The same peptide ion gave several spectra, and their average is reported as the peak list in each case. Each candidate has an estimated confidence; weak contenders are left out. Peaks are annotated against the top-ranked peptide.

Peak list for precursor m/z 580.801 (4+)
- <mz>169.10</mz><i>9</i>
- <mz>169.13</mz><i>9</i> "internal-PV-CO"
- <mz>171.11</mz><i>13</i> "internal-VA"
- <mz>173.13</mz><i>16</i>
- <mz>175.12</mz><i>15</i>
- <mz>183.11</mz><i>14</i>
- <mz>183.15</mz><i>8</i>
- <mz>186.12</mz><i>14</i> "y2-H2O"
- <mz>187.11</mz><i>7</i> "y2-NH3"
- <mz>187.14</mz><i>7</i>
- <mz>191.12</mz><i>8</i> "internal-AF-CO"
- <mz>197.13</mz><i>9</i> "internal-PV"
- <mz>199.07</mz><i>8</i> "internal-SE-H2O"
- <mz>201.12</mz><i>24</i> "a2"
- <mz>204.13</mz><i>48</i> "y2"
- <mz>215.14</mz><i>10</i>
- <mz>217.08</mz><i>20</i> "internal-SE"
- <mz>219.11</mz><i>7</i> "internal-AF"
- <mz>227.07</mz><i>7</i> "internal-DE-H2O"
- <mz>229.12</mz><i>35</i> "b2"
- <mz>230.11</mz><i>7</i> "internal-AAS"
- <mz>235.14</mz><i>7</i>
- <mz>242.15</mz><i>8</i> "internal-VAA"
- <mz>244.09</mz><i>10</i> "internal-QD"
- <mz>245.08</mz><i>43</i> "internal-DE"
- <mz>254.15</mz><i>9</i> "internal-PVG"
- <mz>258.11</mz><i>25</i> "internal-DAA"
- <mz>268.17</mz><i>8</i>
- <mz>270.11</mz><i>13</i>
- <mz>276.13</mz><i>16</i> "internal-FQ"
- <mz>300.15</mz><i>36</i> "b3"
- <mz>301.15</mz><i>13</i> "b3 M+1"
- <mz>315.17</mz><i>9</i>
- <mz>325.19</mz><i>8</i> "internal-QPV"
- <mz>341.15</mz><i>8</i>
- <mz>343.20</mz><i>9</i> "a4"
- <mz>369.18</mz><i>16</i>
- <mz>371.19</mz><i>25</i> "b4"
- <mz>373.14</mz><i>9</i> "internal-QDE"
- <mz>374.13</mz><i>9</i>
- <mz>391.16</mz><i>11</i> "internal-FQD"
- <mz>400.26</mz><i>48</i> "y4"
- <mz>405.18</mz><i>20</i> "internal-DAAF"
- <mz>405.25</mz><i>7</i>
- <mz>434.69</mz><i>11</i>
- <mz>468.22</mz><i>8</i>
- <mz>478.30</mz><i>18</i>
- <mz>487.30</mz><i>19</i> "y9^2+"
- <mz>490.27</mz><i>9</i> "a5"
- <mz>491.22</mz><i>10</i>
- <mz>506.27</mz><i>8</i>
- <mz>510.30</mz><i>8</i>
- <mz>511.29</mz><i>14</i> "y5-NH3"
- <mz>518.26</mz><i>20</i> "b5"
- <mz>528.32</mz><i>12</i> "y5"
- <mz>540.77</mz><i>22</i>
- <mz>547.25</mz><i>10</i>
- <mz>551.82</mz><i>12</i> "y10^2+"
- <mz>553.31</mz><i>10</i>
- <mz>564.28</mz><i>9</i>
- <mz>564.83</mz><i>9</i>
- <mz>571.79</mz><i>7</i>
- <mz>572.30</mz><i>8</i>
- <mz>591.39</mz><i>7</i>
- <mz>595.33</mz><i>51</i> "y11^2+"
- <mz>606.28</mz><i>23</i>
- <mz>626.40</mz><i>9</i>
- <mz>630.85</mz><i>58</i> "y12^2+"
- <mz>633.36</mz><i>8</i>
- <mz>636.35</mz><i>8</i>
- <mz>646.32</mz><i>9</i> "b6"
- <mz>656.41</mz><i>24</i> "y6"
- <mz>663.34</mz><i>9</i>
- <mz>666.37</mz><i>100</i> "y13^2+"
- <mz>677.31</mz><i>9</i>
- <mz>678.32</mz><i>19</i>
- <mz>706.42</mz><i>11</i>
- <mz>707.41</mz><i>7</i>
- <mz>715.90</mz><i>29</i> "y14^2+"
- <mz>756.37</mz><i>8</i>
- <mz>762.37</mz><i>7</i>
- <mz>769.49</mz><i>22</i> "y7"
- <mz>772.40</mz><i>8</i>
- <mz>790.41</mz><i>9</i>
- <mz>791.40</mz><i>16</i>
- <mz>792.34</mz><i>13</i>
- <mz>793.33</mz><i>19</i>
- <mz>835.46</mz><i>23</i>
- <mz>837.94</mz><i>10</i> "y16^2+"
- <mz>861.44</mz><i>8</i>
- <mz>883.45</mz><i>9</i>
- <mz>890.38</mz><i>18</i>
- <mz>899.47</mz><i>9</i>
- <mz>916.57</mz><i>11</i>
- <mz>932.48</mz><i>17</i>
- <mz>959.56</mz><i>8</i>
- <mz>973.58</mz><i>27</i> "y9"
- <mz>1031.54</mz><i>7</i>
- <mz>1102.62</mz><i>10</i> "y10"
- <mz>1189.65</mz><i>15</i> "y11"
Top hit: IDAAFQDEVAASEGFLKQPVGK [99%]
Modified residues: none
Theoretical neutral mass: 2319.1747 Da
Protein: Histidine-binding periplasmic protein (hisJ, P0AEU0)
Position in protein: 177-198
Residues whose order the peaks leave open: I1-D2, D7-E8, G14-F15, P19-V20, G21-K22

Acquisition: The material is from Escherichia coli. How were the ions fragmented? By HCD.